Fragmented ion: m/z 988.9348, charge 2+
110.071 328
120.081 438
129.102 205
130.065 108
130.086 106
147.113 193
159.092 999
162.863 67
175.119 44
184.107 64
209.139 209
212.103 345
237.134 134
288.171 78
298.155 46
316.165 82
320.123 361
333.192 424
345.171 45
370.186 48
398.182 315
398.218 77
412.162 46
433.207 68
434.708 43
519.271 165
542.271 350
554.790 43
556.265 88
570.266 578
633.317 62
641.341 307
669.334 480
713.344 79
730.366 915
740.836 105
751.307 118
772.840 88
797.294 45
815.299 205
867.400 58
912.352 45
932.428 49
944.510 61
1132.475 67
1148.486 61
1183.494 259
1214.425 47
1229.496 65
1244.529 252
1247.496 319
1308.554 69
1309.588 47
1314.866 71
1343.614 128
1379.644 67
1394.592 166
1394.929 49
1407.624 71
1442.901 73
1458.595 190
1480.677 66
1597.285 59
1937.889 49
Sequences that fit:
1. GDFIHVM(+15.99)DNSDPNWWK, almost certain
Modifications: oxidation on M7 | Calculated monoisotopic mass: 1975.8523 Da | Precursor mass error: +1.4 ppm | Share of listed intensity explained: 82% | Species: Homo sapiens | Neutral mass: 1975.855 Da
Peak identities:
- 110.071: Imm-H
- 120.081: Imm-F
- 129.102: y1-H2O
- 130.086: y1-NH3
- 147.113: y1
- 159.092: Imm-W
- 184.107: internal-PN-CO
- 209.139: internal-HV-CO
- 212.103: internal-PN
- 237.134: internal-HV
- 316.165: y2-NH3
- 320.123: b3
- 333.192: y2
- 398.182: internal-PNW
- 398.218: internal-FIH
- 433.207: b4
- 519.271: y3
- 542.271: a5
- 570.266: b5
- 633.317: y4
- 641.341: a6
- 669.334: b6
- 713.344: y5-NH3
- 730.366: y5
- 740.836: y12-CH4SO++
- 772.840: y12++
- 867.400: b8-CH4SO
- 932.428: y7
- 1132.475: b10
- 1183.494: b11-CH4SO
- 1229.496: b11-H2O
- 1244.529: y10-CH4SO
- 1247.496: b11
- 1394.592: b13-CH4SO
- 1458.595: b13

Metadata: Material from Homo sapiens was analysed. Recorded for this sample: clinical group: histologically normal; time: adult; material: CD8+ T cells; extract: SDS-PAGE gel protein fractionation; method: gel fractionation, LTQ Orbitrap Elite; fraction: 20. Digest: trypsin. The fragments were produced by HCD.